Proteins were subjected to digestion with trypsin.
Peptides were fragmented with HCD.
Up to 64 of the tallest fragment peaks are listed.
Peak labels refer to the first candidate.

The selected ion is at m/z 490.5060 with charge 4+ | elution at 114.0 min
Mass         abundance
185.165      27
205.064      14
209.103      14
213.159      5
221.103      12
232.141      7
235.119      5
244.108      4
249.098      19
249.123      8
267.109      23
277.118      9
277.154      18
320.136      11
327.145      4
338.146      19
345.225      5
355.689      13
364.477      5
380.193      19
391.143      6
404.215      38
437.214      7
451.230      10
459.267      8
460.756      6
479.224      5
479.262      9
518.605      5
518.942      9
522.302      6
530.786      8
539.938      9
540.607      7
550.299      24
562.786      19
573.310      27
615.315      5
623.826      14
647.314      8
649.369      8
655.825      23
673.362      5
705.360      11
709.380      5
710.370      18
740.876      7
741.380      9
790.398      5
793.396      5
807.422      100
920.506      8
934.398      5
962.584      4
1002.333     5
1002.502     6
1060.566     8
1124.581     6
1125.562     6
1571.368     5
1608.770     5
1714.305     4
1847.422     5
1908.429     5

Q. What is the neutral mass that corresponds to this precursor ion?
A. Result 1957.995 Da; calc: (m/z − 1.00728) × 4.

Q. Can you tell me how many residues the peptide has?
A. 17 residues long.

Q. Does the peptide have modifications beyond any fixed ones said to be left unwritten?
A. Yes. Reportable: oxidation on M9.

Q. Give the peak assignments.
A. [(232.141, "y2"), (345.225, "y3"), (459.267, "y4"), (573.310, "y5"), (710.370, "y6"), (355.689, "y6^2"), (807.422, "y7"), (404.215, "y7^2"), (920.506, "y8"), (460.756, "y8^2"), (562.786, "y10^2"), (655.825, "y11^2"), (705.360, "y12^2"), (740.876, "y13^2"), (539.938, "y14^3"), (213.159, "b2"), (479.262, "b4"), (550.299, "b5"), (649.369, "b6"), (790.398, "y7-17"), (1060.566, "y10-64"), (530.786, "y10-64^2"), (623.826, "y11-64^2"), (647.314, "y11-17^2"), (673.362, "y12-64^2"), (185.165, "a2"), (522.302, "a5"), (205.064, "int. GM[Oxidation]"), (209.103, "int. HA"), (235.119, "int. PH"), (244.108, "int. WG"), (249.098, "int. EH-18"), (267.109, "int. EH"), (320.136, "int. EHA-18"), (338.146, "int. EHA"), (380.193, "int. IEH"), (391.143, "int. WGM[Oxidation]"), (437.214, "int. EHAV"), (451.230, "int. IEHA"), (741.380, "y13^2 M+1")]

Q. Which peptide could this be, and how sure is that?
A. VIEHAVWGM[Oxidation]LPHNNLGR
Assignment confidence: 99%
Other contenders: none

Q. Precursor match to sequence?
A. The error is +0.2 ppm relative to the theoretical m/z of 490.5059.

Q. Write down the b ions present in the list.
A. b2, b4, b5 and b6.

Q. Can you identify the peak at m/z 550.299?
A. The ion at m/z 550.299 is b5, corresponding to the first 5 residues (VIEHA), charge 1+.